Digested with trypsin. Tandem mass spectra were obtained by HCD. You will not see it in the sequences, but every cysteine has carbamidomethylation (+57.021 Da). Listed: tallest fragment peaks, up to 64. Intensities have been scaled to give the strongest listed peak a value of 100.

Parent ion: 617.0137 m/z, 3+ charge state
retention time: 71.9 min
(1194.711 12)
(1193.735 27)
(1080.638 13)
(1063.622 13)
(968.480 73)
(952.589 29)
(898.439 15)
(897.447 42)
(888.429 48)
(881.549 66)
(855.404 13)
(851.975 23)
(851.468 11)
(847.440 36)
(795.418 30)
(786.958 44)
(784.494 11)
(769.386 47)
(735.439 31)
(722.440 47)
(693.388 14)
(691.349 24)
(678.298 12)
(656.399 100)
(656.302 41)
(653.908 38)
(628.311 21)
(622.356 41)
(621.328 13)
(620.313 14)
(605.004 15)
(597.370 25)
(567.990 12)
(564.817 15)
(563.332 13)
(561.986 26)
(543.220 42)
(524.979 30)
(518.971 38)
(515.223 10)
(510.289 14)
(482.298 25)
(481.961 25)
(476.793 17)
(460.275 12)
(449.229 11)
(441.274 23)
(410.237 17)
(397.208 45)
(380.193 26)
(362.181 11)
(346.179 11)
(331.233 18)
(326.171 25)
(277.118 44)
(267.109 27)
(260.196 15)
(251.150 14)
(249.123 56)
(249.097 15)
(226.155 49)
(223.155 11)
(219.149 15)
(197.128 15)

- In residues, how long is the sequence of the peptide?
  A total of 16 residues.

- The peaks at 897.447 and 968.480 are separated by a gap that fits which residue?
  The gap equals 71.033 and corresponds to alanine (A), which has a residue mass of 71.037.

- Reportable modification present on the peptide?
  Yes - deamidation on Q2.

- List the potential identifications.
  * FQ(deam)EHIIQAPKPVEAIK	almost certain, 99%

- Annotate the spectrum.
  m/z 656.399: y6
m/z 968.480: b8
m/z 881.549: y8
m/z 249.123: a2
m/z 226.155: internal-PK
m/z 722.440: y13^2
m/z 769.386: b6
m/z 397.208: internal-PVEA
m/z 277.118: b2
m/z 786.958: y14^2
m/z 543.220: b4
m/z 897.447: b7
m/z 622.356: internal-PKPVEA
m/z 656.302: b5
m/z 653.908: y12^2
m/z 524.979: y14^3
m/z 795.418: b14^2
m/z 952.589: y9
m/z 267.109: internal-EH
m/z 1193.735: y11
m/z 380.193: internal-EHI
m/z 482.298: y13^3 iso1
m/z 326.171: internal-PVE
m/z 597.370: y11^2
m/z 481.961: y13^3
m/z 851.975: b15^2
m/z 441.274: y8^2
m/z 628.311: a5
m/z 331.233: y3
m/z 410.237: internal-IQAP
m/z 476.793: y9^2
m/z 249.097: internal-EH-H2O
m/z 260.196: y2
m/z 197.128: internal-PV
m/z 510.289: internal-PVEAI
m/z 251.150: internal-HI
m/z 1080.638: y10
m/z 1063.622: y10-NH3
m/z 460.275: y4
m/z 567.990: y15^3
m/z 784.494: y7
m/z 449.229: b7^2
m/z 851.468: y15^2
m/z 223.155: internal-HI-CO
m/z 362.181: internal-EHI-H2O
m/z 515.223: a4